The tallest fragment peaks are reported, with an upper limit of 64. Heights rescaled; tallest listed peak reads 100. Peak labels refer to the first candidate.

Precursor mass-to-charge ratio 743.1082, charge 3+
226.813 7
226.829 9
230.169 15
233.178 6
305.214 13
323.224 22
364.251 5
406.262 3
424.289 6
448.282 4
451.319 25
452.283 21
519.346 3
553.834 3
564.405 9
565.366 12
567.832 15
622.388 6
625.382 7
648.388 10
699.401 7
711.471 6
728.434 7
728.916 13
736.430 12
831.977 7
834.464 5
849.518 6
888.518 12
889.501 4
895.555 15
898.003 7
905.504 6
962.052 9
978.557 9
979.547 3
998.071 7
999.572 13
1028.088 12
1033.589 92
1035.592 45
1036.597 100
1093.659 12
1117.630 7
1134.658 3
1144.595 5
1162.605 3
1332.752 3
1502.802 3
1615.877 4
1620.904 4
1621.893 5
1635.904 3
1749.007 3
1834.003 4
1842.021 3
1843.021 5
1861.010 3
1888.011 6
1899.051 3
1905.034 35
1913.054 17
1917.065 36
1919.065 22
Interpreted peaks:
451.319,y(1)
564.405,y(2)
711.471,y(3)
895.555,y(5)
448.282,y(5) 2+
1093.659,y(7)
625.382,y(8) 2+
831.977,y(12) 2+
888.518,y(13) 2+
452.283,b(1)
565.366,b(2)
622.388,b(3)
736.430,b(4)
849.518,b(5)
978.557,b(6)
1134.658,b(7)
567.832,b(7) 2+
1332.752,b(9)
1117.630,b(7)-NH3
424.289,a(1)
305.214,tag ion
Best hit: (tmtpro)-FLGNLERPTPSFLK(tmtpro)
Chance of being right: 99%
Close rivals: none close
Mods: a TMTpro tag on the N-terminus and a TMTpro tag on K14
Chemical formula: C92[13C]14H169N21[15N]4O26
Calculated mass: 2226.3022 Da
Precursor mass error: +0.3 ppm
Share of listed intensity explained: 27%
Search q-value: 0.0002
Order not shown by the fragments: P8-T9, P10-S11

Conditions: Cleaved with trypsin. MS used: Orbitrap Fusion Lumos.